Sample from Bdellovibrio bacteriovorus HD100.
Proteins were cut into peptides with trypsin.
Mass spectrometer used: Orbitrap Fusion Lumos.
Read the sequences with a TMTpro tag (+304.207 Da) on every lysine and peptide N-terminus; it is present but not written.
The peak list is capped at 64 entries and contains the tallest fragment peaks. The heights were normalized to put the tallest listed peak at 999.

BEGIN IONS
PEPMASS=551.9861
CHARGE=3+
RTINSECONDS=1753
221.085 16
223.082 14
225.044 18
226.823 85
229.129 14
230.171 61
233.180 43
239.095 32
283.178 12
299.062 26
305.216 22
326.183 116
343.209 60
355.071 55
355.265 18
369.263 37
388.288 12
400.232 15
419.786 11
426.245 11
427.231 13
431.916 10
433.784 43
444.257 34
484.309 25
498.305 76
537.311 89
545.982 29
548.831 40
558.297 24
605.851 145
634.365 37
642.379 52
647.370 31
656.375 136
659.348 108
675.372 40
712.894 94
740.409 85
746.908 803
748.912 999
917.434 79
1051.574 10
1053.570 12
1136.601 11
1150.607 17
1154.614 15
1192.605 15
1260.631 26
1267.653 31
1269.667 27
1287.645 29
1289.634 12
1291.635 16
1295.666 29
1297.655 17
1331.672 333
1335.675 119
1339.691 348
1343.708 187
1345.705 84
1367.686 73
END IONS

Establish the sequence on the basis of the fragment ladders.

The precursor, m/z 551.9861 with charge state 3+, has neutral mass 1652.936 Da.

y series, reading in from the C-terminus, initial value water plus a proton (19.018):
y? 343.209: +324.191 = a stretch of undetermined residues
y? 444.257: +101.048 = T
y? 558.297: +114.040 = N
y? 659.348: +101.051 = T
y? 917.434: +258.086 = perhaps E + E
Whole peptide (MH+) minus the last y ion: 736.51 = K(+304.21) with the terminal +304.21

Result: K(258.086 Da)TNT(324.191 Da), incomplete where a mass is shown.

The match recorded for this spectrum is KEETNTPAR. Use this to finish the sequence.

Gap 258.086 -> EE (258.085)
Gap 324.191 -> PAR (324.191)
The peptide's calculated mass is 1652.934 Da.

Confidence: very strong, 99%
Matched peaks: b(5)++ (605.851), b(6)++ (656.375), y(3)-NH3 (326.183), y(6) (659.348), y(8) (917.434), b(3)++ (498.305), y(3) (343.209), b(2)++ (433.784), b(4)++ (548.831), b(1)++ (369.263), y(4) (444.257), b(6)-H2O++ (647.370), precursor-H2O+++ (545.982), y(5) (558.297), tag ion (305.216), y(2)-NH3 (229.129), y(4)-NH3 (427.231), y(4)-H2O (426.245)